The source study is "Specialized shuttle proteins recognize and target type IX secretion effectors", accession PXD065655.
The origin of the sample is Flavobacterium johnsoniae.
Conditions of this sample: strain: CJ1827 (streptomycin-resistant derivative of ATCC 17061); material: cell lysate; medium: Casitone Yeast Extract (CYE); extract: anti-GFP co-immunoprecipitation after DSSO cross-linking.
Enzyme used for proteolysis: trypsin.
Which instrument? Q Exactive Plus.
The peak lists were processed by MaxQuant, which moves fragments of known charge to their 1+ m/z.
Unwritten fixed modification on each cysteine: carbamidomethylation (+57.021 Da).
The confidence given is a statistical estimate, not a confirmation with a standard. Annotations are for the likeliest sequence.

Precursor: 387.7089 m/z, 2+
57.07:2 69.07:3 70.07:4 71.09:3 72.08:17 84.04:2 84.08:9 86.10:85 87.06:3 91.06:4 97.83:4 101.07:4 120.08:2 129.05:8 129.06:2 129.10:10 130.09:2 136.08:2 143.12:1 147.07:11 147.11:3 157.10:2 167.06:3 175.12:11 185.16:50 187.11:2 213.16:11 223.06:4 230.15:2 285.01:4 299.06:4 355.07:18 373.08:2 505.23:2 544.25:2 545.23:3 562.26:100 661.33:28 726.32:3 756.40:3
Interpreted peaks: 562.26 (y5+), 86.10 (imm. L/I), 185.16 (a2+), 661.33 (y6+), 72.08 (imm. V), 213.16 (b2+), 175.12 (y1+), 129.10 (int. VG-CO), 545.23 (y5-NH3+), 87.06 (imm. N), 544.25 (y5-H2O+), 84.04 (imm. E-H2O), 505.23 (y4+), 157.10 (int. VG)
Ranked matches:
1) IVGSNER (0.95)
Modified residues: none; Theoretical neutral mass: 773.4032 Da; Bonds covered: 4 of 6; Precursor neutral mass: 773.403 Da; Order taken from the database: S4-E6